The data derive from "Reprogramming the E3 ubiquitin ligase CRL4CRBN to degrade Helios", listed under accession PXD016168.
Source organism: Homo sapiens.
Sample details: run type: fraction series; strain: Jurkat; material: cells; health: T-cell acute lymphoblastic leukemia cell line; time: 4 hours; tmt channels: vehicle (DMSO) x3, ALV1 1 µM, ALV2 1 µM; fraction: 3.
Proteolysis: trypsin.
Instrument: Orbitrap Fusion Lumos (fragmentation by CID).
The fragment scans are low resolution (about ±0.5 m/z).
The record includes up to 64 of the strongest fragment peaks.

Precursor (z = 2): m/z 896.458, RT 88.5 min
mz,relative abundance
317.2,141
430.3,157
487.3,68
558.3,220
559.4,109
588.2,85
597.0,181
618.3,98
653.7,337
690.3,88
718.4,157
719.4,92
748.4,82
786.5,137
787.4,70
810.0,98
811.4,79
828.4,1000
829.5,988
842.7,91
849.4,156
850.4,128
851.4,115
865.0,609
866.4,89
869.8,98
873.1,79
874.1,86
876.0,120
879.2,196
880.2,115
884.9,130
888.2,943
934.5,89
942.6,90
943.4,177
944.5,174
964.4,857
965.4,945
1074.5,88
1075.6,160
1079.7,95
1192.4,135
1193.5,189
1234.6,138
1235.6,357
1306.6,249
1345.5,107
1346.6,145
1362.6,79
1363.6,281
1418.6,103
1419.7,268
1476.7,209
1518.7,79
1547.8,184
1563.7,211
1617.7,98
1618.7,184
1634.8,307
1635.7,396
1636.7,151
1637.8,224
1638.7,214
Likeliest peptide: (tmt)-SLQC(cam)MDNNLLQAR (confidence 0.99)
Elemental formula: C70[13C]4H127N22[15N]O24S2
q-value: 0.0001
Protein's organism: Homo sapiens
Neutral mass: 1790.901 Da
Matched peaks: b(1) (317.2), b(2) (430.3), y(4) (487.3), b(3) (558.3), b(3) isotope (559.4), a(4) (690.3), b(4) (718.4), b(4) isotope (719.4), y(7)-NH3 (811.4), y(7) (828.4), b(5) (849.4), y(8) (943.4), b(6) (964.4), y(9) (1074.5), b(8) (1192.4), y(10) (1234.6), y(11)-NH3 (1345.5), y(11) (1362.6), b(10) (1418.6), a(11) (1518.7), b(12) (1617.7)